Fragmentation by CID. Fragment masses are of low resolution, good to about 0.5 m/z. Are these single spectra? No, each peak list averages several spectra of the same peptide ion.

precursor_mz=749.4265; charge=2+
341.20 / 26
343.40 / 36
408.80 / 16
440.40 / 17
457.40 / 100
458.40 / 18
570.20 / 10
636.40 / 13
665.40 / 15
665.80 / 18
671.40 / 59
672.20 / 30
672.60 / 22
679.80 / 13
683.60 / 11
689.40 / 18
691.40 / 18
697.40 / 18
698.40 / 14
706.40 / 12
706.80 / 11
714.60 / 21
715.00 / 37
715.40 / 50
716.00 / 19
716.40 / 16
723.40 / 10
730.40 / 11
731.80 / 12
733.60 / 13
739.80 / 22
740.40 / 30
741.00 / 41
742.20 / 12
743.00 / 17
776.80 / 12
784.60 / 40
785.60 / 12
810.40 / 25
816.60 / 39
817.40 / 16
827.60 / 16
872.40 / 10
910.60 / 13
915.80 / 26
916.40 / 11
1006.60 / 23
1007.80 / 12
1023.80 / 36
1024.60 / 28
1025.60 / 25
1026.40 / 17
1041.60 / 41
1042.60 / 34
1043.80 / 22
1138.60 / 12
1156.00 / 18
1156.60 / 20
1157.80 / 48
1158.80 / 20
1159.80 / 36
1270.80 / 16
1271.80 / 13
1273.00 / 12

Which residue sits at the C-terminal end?
Lysine, symbol K.

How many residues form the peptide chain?
13 residues.

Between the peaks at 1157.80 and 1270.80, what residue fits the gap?
The separation is 113.00, consistent with leucine or isoleucine (L/I) at residue mass 113.08.

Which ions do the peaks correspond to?
ion	m/z
y3	343.40
y4	457.40
y6	671.40
y7	784.60
y8	915.80
y10	1157.80
y11	1270.80
b3	341.20
b6	714.60
b7	827.60
b9	1041.60
y4-NH3	440.40
b6-NH3	697.40
b8-H2O	910.60
precursor-H2O²⁺	740.40
y4 isotope	458.40
y7 isotope	785.60
b9 isotope	1042.60
y10 isotope	1158.80
y11 isotope	1271.80

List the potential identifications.
  NLINQMLTINPVK, firm, 99%

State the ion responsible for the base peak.
m/z 457.40 is y4: the last 4 residues (NPVK), charge 1+.

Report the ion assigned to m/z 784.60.
The ion y7 accounts for m/z 784.60: the last 7 residues (LTINPVK), charge 1+.